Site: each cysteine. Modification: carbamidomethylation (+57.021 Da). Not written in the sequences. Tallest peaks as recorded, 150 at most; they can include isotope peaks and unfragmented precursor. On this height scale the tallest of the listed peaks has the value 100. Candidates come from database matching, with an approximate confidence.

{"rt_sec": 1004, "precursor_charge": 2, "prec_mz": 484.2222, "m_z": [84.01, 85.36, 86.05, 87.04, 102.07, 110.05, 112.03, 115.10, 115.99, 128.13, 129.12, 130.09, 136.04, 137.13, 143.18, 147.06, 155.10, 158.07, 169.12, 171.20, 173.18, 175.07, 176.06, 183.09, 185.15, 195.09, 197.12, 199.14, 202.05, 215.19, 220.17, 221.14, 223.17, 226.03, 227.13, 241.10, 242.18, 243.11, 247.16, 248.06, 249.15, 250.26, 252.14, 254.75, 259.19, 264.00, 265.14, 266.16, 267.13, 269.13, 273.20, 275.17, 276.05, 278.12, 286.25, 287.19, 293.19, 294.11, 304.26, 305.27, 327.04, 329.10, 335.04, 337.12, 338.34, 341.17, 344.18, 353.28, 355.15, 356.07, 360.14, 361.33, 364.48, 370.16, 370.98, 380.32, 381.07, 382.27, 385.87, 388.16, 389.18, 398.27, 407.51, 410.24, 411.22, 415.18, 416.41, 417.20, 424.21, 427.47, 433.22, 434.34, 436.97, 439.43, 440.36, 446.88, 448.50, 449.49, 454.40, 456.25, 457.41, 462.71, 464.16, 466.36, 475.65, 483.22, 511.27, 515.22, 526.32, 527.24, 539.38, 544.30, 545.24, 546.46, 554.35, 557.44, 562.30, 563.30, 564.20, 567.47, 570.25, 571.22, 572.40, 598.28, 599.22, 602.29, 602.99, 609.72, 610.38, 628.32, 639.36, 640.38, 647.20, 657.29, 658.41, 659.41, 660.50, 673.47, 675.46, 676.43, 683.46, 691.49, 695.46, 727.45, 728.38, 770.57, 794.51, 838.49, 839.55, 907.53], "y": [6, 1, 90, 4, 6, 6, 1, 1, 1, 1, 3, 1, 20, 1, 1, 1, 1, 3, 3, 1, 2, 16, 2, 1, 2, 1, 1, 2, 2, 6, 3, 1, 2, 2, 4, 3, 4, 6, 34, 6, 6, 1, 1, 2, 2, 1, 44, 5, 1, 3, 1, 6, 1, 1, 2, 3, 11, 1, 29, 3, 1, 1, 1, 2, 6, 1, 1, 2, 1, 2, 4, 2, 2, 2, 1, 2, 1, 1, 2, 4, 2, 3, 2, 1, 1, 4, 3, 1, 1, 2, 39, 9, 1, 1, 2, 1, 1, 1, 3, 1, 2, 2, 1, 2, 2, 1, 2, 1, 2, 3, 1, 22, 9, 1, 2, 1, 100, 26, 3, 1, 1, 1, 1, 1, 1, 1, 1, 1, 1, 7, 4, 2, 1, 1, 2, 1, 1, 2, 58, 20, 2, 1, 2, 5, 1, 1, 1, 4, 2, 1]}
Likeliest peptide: EYIEEER, 99%
Calculated monoisotopic mass: 966.4294 Da; Intensity explained: 63%; Backbone bonds with an ion: 6 of 6; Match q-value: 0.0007; Measured neutral mass: 966.430 Da; Residues whose order the peaks leave open: none
Fragment annotation: y4+ at 562.30, immonium L/I at 86.05, y5+ at 675.46, a2+ at 265.14, y3+ at 433.22, y2+ at 304.26, y4+ isotope at 563.30, y4-H2O+ at 544.30, y5+ isotope at 676.43, immonium Y at 136.04, y1+ at 175.07, b2+ at 293.19, y3+ isotope at 434.34, a1+ at 102.07, b2-H2O+ at 275.17, b3-H2O+ at 388.16, y6+ at 838.49, y3-H2O+ at 415.18, y2-NH3+ at 287.19, y5-NH3+ at 658.41, y6+ isotope at 839.55, y5-NH3+ isotope at 659.41

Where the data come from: The sample analysed here came from Toxoplasma gondii. Proteins were digested with trypsin. Acquisition instrument: Orbitrap Eclipse. The fragment scans are low resolution (about ±0.5 m/z).